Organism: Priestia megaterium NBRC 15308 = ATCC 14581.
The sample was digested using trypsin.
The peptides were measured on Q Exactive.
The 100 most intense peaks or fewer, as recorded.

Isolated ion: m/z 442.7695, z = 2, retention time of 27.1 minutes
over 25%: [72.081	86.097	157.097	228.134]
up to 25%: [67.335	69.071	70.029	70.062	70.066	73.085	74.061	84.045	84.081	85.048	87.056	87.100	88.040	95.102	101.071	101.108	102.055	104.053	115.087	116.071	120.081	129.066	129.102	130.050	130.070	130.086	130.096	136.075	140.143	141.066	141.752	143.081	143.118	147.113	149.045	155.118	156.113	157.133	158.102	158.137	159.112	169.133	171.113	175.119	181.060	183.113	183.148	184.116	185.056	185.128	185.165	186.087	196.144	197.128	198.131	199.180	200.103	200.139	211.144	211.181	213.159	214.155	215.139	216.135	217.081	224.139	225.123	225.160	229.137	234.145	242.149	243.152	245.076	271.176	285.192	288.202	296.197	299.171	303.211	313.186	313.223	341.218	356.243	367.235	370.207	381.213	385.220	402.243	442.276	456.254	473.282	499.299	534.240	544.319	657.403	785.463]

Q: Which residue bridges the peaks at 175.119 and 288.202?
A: A difference of 113.083 is observed; it matches leucine or isoleucine (L/I), residue mass 113.084.

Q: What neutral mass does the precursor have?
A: Subtract 1.00728 from the m/z and multiply the result by 2: 883.524 Da.

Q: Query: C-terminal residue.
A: R, arginine.

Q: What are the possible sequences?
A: VGALAANIR
P(correct): 0.99

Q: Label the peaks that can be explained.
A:
72.08,Imm-V
73.09,Imm-V M+1
86.10,Imm-L/I
87.06,Imm-N
87.10,Imm-L/I M+1
101.07,GA-28 internal
115.09,AA-28 internal
129.07,GA internal
129.10,a(2)
130.07,GA internal M+1
143.08,AA internal
157.10,b(2)
157.13,AL-28 internal
158.10,b(2) M+1
158.14,AL-28 internal M+1
175.12,y(1)
185.13,AL internal
186.09,AN internal
200.14,a(3)
228.13,b(3)
229.14,b(3) M+1
242.15,GAL internal
243.15,GAL internal M+1
271.18,y(2)-17
288.20,y(2)
299.17,ANI internal
313.19,GALA internal
313.22,a(4)
341.22,b(4)
370.21,LAAN internal
385.22,y(3)-17
402.24,y(3)
456.25,y(4)-17
473.28,y(4)
544.32,y(5)
657.40,y(6)
785.46,y(8)

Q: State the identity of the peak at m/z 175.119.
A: That's y(1) at m/z 175.119, in other words the last residue (R), charge 1+.

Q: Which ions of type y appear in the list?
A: y1, y2, y3, y4, y5, y6 and y8.

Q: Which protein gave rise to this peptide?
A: Large ribosomal subunit protein uL6 (rplF, A0A0B6ALR2), residues 141 to 149.